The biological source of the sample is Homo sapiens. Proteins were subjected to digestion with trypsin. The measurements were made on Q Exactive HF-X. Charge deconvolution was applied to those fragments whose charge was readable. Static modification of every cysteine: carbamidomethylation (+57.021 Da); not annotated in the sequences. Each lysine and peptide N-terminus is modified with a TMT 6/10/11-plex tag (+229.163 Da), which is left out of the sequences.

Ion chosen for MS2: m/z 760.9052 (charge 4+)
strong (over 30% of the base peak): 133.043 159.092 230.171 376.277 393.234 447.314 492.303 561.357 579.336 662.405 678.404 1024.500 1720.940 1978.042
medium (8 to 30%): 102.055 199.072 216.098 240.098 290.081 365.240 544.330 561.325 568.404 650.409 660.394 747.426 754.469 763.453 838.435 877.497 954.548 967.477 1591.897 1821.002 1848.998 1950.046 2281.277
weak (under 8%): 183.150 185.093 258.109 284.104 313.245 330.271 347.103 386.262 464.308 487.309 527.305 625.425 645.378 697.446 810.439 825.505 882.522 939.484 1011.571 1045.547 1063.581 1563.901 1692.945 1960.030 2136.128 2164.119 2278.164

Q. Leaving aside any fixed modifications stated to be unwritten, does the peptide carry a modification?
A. Negative.

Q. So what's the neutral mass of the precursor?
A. In daltons, 3039.592, from (m/z − 1.00728) × 4.

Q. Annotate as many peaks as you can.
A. 102.06 imm. E, 133.04 imm. C(cam), 159.09 imm. W, 216.10 internal NT, 230.17 whole tag, 240.10 internal EQ-H2O, 258.11 internal EQ, 290.08 internal CE, 347.10 internal CEG, 365.24 a1, 376.28 y1, 393.23 b1, 447.31 y2, 464.31 a2, 487.31 internal KE, 492.30 b2, 544.33 y3-NH3, 561.33 b3-H2O, 561.36 y3, 568.40 internal PLK, 579.34 b3, 625.43 internal GPLK, 645.38 y4-NH3, 650.41 a4, 660.39 b4-H2O, 662.41 y4, 678.40 b4, 697.45 internal PLKE, 763.45 y5, 810.44 a5, 825.51 internal PLKEQ, 838.44 b5, 877.50 y6, 939.48 a6, 954.55 internal PLKEQE, 967.48 b6, 1024.50 b7, 1063.58 y7, 1563.90 a10, 1591.90 b10, 1692.95 a11, 1720.94 b11, 1821.00 a12, 1849.00 b12, 1950.05 a13, 1960.03 b13-H2O, 1978.04 b13, 2136.13 a14, 2164.12 b14, 2278.16 b15

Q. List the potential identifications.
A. YVSVCEGPLKEQEWNTTNAK (near certain, 99%)

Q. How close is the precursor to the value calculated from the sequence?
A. Theoretical m/z = 760.9059, thus error = -0.9 ppm.

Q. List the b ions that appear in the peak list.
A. b1, b2, b3, b4, b5, b6, b7, b10, b11, b12, b13, b14 and b15.

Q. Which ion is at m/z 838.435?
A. At m/z 838.435 the ion is b5, which denotes the first 5 residues (YVSVC), charge 1+.

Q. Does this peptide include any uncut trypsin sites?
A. 1; cleavage was missed after K10.